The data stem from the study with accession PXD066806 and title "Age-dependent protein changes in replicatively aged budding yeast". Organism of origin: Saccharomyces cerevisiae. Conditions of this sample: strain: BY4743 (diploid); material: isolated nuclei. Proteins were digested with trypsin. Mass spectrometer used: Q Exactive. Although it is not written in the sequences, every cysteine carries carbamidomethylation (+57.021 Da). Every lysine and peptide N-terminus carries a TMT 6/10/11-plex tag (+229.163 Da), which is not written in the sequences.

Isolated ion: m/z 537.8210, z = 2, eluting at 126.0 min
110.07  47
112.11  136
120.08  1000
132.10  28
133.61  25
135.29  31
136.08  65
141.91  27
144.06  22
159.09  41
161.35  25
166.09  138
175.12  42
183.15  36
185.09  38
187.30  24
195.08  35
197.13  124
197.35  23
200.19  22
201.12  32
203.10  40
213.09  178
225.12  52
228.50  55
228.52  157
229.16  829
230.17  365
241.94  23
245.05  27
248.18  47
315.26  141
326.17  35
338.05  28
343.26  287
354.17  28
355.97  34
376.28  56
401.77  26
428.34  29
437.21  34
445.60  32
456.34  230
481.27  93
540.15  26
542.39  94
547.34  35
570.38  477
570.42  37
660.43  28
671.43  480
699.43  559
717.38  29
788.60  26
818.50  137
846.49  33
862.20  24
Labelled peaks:
132.10,y1+
229.16,y2+
343.26,b1+
456.34,b2+
570.38,b3+
699.43,b4+
846.49,b5+
315.26,a1+
428.34,a2+
542.39,a3+
671.43,a4+
818.50,a5+
120.08,imm. F
230.17,cleaved tag
Sequence: ILNEFPL
How sure: 0.98
Other candidates: none found
Modified residues: only the fixed ones | Formula: C49[13C]4H84N9[15N]O13 | Error: -4.6 ppm | Protein match: Dihydroorotate dehydrogenase (fumarate) (URA1, P28272) | Residues the ladder does not order: none